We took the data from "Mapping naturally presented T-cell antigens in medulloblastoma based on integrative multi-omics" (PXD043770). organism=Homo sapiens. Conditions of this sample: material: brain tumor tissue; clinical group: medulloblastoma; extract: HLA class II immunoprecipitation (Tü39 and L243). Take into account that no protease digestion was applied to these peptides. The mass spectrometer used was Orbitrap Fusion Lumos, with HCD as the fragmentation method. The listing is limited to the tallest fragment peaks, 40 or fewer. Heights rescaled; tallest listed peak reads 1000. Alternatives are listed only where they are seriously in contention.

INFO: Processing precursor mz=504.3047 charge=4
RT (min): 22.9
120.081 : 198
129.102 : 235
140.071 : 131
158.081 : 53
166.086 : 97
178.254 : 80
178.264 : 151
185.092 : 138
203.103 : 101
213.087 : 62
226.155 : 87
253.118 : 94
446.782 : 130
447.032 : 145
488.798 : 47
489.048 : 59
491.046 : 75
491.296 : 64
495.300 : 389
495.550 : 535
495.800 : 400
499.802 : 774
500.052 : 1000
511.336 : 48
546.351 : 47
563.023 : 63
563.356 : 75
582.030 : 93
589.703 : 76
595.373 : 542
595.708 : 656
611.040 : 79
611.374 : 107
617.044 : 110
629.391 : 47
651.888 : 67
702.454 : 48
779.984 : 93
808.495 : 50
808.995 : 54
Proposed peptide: ETPKKKKKRFSFKKSF (prob. 0.90)
PTMs: none
Calculated monoisotopic mass: 2013.1888 Da
Share of listed intensity explained: 61%
Backbone bonds with an ion: 6 of 15
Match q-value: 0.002
Source protein: Myristoylated alanine-rich C-kinase substrate (MARCKS, P29966)
Protein positions: 149-164
Neutral mass: 2013.190 Da
What each peak is:
mz,ion
120.081,immonium F
166.086,y1
203.103,a2
213.087,b2-H2O
226.155,int PK
253.118,y2
446.782,y14++++
447.032,y14++++ isotope
491.296,y4-H2O
499.802,prec-H2O++++
500.052,prec-NH3++++
563.023,y13+++
563.356,y13+++ isotope
595.373,y14+++
595.708,y14+++ isotope
617.044,b15+++
651.888,y10++
779.984,y12++
808.495,b13-H2O++
808.995,b13-H2O++ isotope